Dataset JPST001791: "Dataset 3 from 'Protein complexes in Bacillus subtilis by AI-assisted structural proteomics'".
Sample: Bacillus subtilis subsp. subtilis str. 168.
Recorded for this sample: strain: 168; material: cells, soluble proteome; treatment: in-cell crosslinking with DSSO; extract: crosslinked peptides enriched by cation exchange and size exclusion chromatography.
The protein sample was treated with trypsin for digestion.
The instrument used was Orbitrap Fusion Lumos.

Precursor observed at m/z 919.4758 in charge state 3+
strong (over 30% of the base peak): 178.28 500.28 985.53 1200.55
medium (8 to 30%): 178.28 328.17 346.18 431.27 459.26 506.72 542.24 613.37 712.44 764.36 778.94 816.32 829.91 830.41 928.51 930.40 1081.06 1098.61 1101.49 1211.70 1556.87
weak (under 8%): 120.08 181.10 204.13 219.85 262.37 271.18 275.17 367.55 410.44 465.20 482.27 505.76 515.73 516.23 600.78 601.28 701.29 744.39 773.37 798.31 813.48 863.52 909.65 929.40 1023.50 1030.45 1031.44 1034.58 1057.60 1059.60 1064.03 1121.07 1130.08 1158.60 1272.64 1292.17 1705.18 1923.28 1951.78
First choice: HAYEEADITAVPTFIIGDTVIPGAAGK
Estimated confidence: firm, 99%
Mods: none | Chemical formula: C125H194N30O40 | Intensity explained: 69% | Bonds covered: 16 of 26 | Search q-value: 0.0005 | From protein: Uncharacterized protein YwbO (ywbO, P39598) | Position in protein: 160-186 | Taxon: Bacillus subtilis | Neutral mass: 2755.406 Da
Explained peaks: [(204.13, "y(2)"), (275.17, "y(3)"), (500.28, "y(6)"), (613.37, "y(7)"), (712.44, "y(8)"), (813.48, "y(9)"), (928.51, "y(10)"), (985.53, "y(11)"), (1098.61, "y(12)"), (1211.70, "y(13)"), (1556.87, "y(16)"), (778.94, "y(16)++"), (701.29, "b(6)"), (816.32, "b(7)"), (929.40, "b(8)"), (465.20, "b(8)++"), (1030.45, "b(9)"), (515.73, "b(9)++"), (1101.49, "b(10)"), (1200.55, "b(11)"), (600.78, "b(11)++"), (773.37, "b(14)++"), (829.91, "b(15)++"), (798.31, "b(7)-H2O"), (506.72, "b(9)-H2O++"), (542.24, "b(10)-H2O++"), (764.36, "b(14)-H2O++"), (328.17, "int. PTF-H2O"), (346.18, "int. PTF"), (431.27, "int. FIIG"), (459.26, "int. PTFI"), (120.08, "imm. F"), (830.41, "b(15)++ isotope"), (1031.44, "b(9) isotope")]